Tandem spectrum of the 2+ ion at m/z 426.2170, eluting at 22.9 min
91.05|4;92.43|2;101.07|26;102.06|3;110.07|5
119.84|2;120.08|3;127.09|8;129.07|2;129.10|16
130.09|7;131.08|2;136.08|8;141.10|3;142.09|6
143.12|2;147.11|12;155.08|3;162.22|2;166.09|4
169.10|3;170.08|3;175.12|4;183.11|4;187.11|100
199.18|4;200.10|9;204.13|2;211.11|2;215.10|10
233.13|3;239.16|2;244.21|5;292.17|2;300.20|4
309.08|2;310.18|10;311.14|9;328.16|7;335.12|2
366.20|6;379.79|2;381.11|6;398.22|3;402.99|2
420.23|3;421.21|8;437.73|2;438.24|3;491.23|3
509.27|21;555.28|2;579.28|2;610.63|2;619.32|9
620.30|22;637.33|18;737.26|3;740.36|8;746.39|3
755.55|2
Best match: DVQAQYK - very strong, 99%
PTMs: none | Molecular formula: C37H58N10O13 | Monoisotopic mass: 850.4185 Da | Precursor mass error: +1.1 ppm | Bond coverage: 5 of 6 | Species: Entamoeba histolytica | Order not shown by the fragments: D1-V2
Labelled peaks:
147.11 y1
310.18 y2
438.24 y3
509.27 y4
637.33 y5
215.10 b2
129.10 y1-H2O
130.09 y1-NH3
292.17 y2-H2O
420.23 y3-H2O
421.21 y3-NH3
620.30 y5-NH3
187.11 a2
200.10 int. QA
328.16 int. QAQ
491.23 int. QAQY
101.07 imm(Q)
136.08 imm(Y)

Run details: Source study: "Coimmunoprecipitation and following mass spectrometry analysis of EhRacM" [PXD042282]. This sample is of Entamoeba histolytica HM-1:IMSS origin. Experimental condition: strain: HM-1:IMSS; material: trophozoites; genotype: HA-EhRacM overexpression; treatment: DSP crosslinking; medium: BIS medium; extract: anti-HA co-immunoprecipitation eluate. Proteins were subjected to digestion with trypsin. Measured on Orbitrap Fusion Lumos.